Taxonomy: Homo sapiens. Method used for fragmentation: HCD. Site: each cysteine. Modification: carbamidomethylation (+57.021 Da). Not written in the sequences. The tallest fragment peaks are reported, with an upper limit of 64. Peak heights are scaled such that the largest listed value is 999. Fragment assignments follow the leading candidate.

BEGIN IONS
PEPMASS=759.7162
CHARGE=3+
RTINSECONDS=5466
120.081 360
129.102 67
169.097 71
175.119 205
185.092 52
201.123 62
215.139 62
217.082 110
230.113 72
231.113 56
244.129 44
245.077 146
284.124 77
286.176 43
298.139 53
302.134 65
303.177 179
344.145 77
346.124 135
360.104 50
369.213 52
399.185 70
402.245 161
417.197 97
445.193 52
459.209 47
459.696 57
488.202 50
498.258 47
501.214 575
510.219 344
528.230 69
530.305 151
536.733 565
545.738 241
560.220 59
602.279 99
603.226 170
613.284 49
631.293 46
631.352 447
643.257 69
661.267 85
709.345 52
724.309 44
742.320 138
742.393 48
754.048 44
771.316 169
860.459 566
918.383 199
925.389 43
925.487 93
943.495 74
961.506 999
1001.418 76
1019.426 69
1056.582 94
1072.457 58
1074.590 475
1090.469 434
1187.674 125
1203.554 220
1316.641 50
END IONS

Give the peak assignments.
imm(F)	120.081
internal-PA	169.097
y1	175.119
internal-LT	215.139
a2	217.082
internal-TQ	230.113
internal-DK	244.129
b2	245.077
internal-DPA	284.124
internal-TAL	286.176
y2	303.177
b3	360.104
y3	402.245
b8(2+)	459.696
b4	488.202
b9-H2O(2+)	501.214
b9(2+)	510.219
y4	530.305
b10-H2O(2+)	536.733
b10(2+)	545.738
b11(2+)	602.279
b5	603.226
y5	631.352
b13(2+)	709.345
precursor-NH3(3+)	754.048
b7	771.316
y7	860.459
b8	918.383
y8-H2O	943.495
y8	961.506
b9-H2O	1001.418
b9	1019.426
y9-H2O	1056.582
b10-H2O	1072.457
y9	1074.590
b10	1090.469
y10	1187.674
b11	1203.554
b12	1316.641

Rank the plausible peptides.
N[Deamidated]EDKDPAFTALLTTQTQVQR, high, 99%

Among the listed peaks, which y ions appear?
y1, y2, y3, y4, y5, y7, y8, y9 and y10.

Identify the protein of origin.
Cysteine-rich secretory protein 3 (CRISP3, P54108), residues 21 to 40.